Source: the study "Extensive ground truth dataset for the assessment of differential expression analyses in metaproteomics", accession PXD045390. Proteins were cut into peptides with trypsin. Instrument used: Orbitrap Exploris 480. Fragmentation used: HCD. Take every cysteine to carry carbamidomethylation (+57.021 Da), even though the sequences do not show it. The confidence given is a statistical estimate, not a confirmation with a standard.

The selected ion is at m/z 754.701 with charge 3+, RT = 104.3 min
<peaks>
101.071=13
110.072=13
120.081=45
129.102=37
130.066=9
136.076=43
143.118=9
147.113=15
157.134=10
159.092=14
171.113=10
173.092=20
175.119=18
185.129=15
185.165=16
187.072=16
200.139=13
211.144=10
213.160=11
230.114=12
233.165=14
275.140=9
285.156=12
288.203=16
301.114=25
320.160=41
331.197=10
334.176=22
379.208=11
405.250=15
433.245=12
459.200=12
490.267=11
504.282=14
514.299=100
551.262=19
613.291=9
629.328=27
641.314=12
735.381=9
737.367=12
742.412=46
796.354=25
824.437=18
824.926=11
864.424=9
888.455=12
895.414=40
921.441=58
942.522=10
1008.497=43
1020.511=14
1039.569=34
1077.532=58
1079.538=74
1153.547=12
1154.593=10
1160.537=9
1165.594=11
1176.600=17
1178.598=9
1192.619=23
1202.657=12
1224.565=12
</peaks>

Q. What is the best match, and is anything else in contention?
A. ADNWQAM[Oxidation]FKDPSILDPEIR (confidence 99%)

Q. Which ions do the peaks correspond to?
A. 175.119: y1+ +R, 288.203: y2+ +I, 514.299: y4+ +PE, 629.328: y5+ +D, 742.412: y6+ +L, 942.522: y8+ +SI, 1039.569: y9+ +P, 1154.593: y10+ +D, 824.437: y14++, 888.455: y15++ +Q, 187.072: b2+ +AD, 301.114: b3+ +N, 101.071: imm. Q, 120.081: imm. F, 159.092: imm. W
Probable co-eluting peptide: YGIVGVGEAIGDGFR, 2+, precursor 755.39. Ions: 334.176: b3+, 379.208: y3+, 433.245: b4+, 490.267: b5+, 551.262: y5+, 735.381: y7+, 864.424: y8+, 921.441: y9+, 1020.511: y10+, 1077.532: y11+, 1176.600: y12+